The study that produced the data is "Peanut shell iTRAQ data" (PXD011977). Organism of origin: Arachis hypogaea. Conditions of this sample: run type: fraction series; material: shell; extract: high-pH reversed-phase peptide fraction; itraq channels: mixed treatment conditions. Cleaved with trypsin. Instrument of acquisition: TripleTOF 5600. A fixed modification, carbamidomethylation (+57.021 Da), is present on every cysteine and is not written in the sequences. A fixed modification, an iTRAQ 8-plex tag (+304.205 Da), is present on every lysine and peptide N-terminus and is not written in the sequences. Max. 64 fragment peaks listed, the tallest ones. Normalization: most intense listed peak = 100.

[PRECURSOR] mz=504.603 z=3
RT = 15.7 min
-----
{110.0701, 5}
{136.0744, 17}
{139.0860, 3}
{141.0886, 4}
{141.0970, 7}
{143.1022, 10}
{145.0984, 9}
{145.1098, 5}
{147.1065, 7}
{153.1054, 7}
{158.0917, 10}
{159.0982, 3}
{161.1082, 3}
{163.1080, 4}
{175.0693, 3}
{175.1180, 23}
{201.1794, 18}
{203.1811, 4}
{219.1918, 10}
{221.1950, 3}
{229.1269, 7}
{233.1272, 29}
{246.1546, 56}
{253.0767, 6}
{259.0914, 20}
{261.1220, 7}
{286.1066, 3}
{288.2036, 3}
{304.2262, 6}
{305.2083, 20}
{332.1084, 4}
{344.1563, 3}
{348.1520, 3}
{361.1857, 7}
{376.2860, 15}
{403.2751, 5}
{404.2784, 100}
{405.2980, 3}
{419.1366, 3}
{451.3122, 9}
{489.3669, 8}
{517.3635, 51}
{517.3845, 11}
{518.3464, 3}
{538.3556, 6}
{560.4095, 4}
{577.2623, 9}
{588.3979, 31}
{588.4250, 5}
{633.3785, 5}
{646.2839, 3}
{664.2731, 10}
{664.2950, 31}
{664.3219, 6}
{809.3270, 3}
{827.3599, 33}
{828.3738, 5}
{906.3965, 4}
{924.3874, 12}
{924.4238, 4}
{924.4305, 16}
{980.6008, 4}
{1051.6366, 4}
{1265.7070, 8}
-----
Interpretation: VLAPYSSEDAR 99%
Modified residues: only the fixed ones
Formula: C59[13C]7H106N17[15N]O22
Calculated monoisotopic mass: 1510.7934 Da
Matched intensity: 62%
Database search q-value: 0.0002
Precursor neutral mass: 1510.787 Da
Stretches of unproven order: S7-E8
Annotated peaks: 404.2784 -> b1 | 246.1546 -> y2 | 517.3635 -> b2 | 827.3599 -> y7 | 588.3979 -> b3 | 664.2950 -> y6 | 233.1272 -> internal-PY-CO | 175.1180 -> y1 | 136.0744 -> Y immonium | 376.2860 -> a1 | 158.0917 -> y1-NH3 | 577.2623 -> y5 | 489.3669 -> a2 | 261.1220 -> internal-PY | 361.1857 -> y3 | 229.1269 -> y2-NH3 | 332.1084 -> internal-SED | 906.3965 -> y8-H2O | 560.4095 -> a3 | 924.4238 -> y8 | 646.2839 -> y6-H2O | 344.1563 -> y3-NH3 | 809.3270 -> y7-H2O